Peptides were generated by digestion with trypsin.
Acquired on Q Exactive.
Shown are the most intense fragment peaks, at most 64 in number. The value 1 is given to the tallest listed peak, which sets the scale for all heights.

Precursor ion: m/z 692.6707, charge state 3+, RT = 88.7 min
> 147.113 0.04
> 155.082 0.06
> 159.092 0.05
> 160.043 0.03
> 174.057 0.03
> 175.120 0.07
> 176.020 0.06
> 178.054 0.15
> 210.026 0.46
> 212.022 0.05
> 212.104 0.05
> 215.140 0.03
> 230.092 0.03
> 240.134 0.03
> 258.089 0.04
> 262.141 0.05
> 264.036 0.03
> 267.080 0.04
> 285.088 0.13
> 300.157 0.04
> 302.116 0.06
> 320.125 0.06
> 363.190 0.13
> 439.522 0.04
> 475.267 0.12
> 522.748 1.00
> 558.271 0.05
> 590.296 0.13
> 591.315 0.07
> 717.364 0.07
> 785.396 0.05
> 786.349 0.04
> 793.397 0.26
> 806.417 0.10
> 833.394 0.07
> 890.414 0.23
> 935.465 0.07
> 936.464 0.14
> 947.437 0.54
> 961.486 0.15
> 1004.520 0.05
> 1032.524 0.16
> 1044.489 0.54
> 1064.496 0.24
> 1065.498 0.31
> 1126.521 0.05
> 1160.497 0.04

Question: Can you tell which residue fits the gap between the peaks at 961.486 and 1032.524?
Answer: The residue matching the gap of 71.038 is alanine (A), residue mass 71.037.

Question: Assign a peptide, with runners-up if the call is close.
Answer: ADYKIMAPAAPGGGWDQTAR
How sure: 99%

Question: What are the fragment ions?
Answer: PG internal 155.082, imm(W) 159.092, y1 175.120, PGG internal 212.104, APA internal 240.134, WD internal 302.116, y4 475.267, y10++ 522.748, y11++ 558.271, y5 590.296, b5 591.315, b7 793.397, y7 833.394, y8 890.414, y18-H2O++ 936.464, y9 947.437, b9 961.486, b10 1032.524, y10 1044.489

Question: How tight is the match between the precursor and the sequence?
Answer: The error is +0.4 ppm relative to the theoretical m/z of 692.6704.

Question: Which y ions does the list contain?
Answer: y1, y4, y5, y7, y8, y9, y10 and y11.

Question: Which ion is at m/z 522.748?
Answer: m/z 522.748 corresponds to y10++, i.e. the last 10 residues (PGGGWDQTAR), charge 2+.

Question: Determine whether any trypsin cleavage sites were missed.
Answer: The peptide has 1, after K4.